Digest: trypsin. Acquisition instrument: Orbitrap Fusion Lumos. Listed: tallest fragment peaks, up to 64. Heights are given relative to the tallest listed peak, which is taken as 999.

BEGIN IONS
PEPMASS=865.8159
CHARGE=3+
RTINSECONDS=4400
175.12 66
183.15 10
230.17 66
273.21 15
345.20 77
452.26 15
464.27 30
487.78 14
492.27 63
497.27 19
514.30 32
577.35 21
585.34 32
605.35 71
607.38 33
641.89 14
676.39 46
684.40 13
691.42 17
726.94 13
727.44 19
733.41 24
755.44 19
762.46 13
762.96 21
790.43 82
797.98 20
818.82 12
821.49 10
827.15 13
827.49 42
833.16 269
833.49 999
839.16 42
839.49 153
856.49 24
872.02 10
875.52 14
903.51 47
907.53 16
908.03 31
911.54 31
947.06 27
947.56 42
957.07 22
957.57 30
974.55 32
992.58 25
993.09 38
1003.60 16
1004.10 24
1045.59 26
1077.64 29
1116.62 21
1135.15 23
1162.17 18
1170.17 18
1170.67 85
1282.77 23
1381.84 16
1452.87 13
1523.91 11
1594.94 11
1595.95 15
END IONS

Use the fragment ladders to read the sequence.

For the precursor at m/z 865.8159 in charge state 3+, the neutral mass is 2594.426 Da.

y ions, from the C-terminus, starting at water plus a proton (19.018):
y1 175.12: +156.10 = R
y(n) 514.30: +339.18 = a gap (residues unknown)
y(n) 585.34: +71.04 = A
y(n) 684.40: +99.06 = V
y(n) 755.44: +71.04 = A
y(n) 856.49: +101.05 = T
MH+ minus the last y ion: 1738.94 = a gap (residues unknown)

b-ion ladder, read starting at the N-terminus, from a single proton (1.007):
b1 345.20: +344.19 = D with the terminal +229.16
b2 492.27: +147.07 = F
b3 605.35: +113.08 = L/I
b4 676.39: +71.04 = A
b5 733.41: +57.02 = G
b6 790.43: +57.02 = G
b7 903.51: +113.08 = L/I
b8 974.55: +71.04 = A
b9 1045.59: +71.04 = A
b10 1116.62: +71.03 = A

Given the precursor mass, the b ion at 1116.62 and the y ion at 856.49 break bonds that are 623.33 apart: a gap (residues unknown)

Putting the steps together: (+229.16)-DFLAGGLAAA[gap 623.33]TAVA[gap 339.18]R. This is not a full sequence. Any L could be I.

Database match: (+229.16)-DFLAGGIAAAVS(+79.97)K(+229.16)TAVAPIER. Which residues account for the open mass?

VS(+79.97)K(+229.16) weighs 623.325, for the gap of 623.33.
PIE weighs 339.179, for the gap of 339.18.
The whole peptide comes to 2594.424 Da, against 2594.426 measured.

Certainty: confident
Annotation: 175.12: y1, 230.17: intact tag, 345.20: b1, 464.27: a2, 492.27: b2, 497.27: y4-NH3, 514.30: y4, 577.35: a3, 585.34: y5, 605.35: b3, 607.38: y9^2, 641.89: y10-H3PO4^2, 676.39: b4, 684.40: y6, 691.42: y11-H3PO4^2, 726.94: y12-H3PO4^2, 727.44: y12-H3PO4^2 13C, 733.41: b5, 755.44: y7, 762.46: y13-H3PO4^2, 762.96: y13-H3PO4^2 13C, 790.43: b6, 797.98: y14-H3PO4^2, 821.49: b13-H3PO4^2, 833.16: p-H3PO4^3, 856.49: y8, 872.02: b14-H3PO4^2, 875.52: a7, 903.51: b7, 907.53: b15-H3PO4^2, 908.03: b15-H3PO4^2 13C, 911.54: y17-H3PO4^2, 947.06: y18-H3PO4^2, 947.56: y18-H3PO4^2 13C, 957.07: b16-H3PO4^2, 957.57: b16-H3PO4^2 13C, 974.55: b8, 992.58: b17-H3PO4^2, 993.09: b17-H3PO4^2 13C, 1003.60: y19-H3PO4^2, 1004.10: y19-H3PO4^2 13C, 1045.59: b9, 1116.62: b10, 1162.17: b20-H3PO4^2, 1282.77: y10-H3PO4, 1381.84: y11-H3PO4, 1452.87: y12-H3PO4, 1523.91: y13-H3PO4, 1594.94: y14-H3PO4, 1595.95: y14-H3PO4 13C